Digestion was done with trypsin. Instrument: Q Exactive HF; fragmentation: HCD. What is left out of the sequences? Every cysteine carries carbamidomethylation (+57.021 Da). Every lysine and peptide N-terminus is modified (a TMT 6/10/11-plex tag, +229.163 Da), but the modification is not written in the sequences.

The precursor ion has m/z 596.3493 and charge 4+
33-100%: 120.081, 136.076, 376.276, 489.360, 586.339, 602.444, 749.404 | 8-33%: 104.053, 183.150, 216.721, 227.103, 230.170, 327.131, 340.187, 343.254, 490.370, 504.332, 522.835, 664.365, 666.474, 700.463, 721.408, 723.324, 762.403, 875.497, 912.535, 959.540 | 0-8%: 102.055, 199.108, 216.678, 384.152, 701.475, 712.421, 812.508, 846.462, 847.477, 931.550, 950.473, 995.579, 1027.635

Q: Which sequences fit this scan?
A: LENYPIPELGPNDVLLK, probability 99%

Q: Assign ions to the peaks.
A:
* 102.055 = immonium E
* 136.076 = immonium Y
* 199.108 = int PE-CO
* 227.103 = int PE
* 230.170 = intact tag
* 327.131 = int PND
* 340.187 = int IPE
* 343.254 = b1
* 376.276 = y1
* 384.152 = int GPND
* 489.360 = y2
* 586.339 = b3
* 602.444 = y3
* 712.421 = y11(2+)
* 721.408 = a4
* 749.404 = b4
* 846.462 = b5
* 931.550 = a6
* 959.540 = b6
* 1027.635 = y7

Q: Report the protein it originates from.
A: Sorbitol dehydrogenase (Sord, P27867), residues 22 to 38.

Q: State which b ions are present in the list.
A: b1, b3, b4, b5 and b6.